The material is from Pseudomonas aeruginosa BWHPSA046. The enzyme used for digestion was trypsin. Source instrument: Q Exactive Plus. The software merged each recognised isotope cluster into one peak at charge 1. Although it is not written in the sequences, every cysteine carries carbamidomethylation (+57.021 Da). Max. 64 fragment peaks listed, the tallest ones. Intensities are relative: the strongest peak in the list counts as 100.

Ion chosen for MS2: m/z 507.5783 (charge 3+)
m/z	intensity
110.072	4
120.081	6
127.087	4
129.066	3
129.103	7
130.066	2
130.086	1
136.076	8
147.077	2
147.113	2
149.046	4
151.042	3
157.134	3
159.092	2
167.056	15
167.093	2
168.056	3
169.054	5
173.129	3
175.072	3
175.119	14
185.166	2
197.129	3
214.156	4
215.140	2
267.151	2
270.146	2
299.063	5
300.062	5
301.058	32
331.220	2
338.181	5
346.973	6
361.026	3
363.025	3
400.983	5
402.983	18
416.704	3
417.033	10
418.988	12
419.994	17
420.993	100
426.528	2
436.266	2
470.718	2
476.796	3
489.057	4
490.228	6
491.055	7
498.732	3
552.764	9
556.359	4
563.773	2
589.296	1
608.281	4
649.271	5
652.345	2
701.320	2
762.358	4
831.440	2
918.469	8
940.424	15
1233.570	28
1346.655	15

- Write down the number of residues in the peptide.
  13 residues.

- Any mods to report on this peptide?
  No modifications to list.

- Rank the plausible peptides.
  SSIEADTVEEERR, firm

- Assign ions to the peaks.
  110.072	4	?
120.081	6	?
127.087	4	?
129.066	3	?
129.103	7	?
130.066	2	?
130.086	1	?
136.076	8	?
147.077	2	a2
147.113	2	?
149.046	4	?
151.042	3	?
157.134	3	?
159.092	2	?
167.056	15	?
167.093	2	?
168.056	3	?
169.054	5	?
173.129	3	?
175.072	3	b2
175.119	14	y1
185.166	2	?
197.129	3	?
214.156	4	?
215.140	2	?
267.151	2	?
270.146	2	b3-H2O
299.063	5	?
300.062	5	?
301.058	32	?
331.220	2	y2
338.181	5	?
346.973	6	?
361.026	3	?
363.025	3	?
400.983	5	?
402.983	18	?
416.704	3	?
417.033	10	?
418.988	12	?
419.994	17	?
420.993	100	?
426.528	2	?
436.266	2	?
470.718	2	?
476.796	3	?
489.057	4	?
490.228	6	?
491.055	7	?
498.732	3	?
552.764	9	y9++
556.359	4	?
563.773	2	?
589.296	1	?
608.281	4	y10-H2O++
649.271	5	?
652.345	2	?
701.320	2	y5-NH3
762.358	4	?
831.440	2	?
918.469	8	y7
940.424	15	?
1233.570	28	y10
1346.655	15	y11

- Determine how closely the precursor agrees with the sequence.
  The calculated m/z comes out at 507.5778, for an error of +1.1 ppm.

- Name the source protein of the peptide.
  ATP-dependent DNA helicase Rep (rep, A0A3M5D5D8), residues 616 to 628; the same sequence is also encoded elsewhere (other genes: 1).

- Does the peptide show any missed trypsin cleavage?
  Number missed: 1, directly after R12.

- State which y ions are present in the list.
  y1, y2, y7, y9, y10 and y11.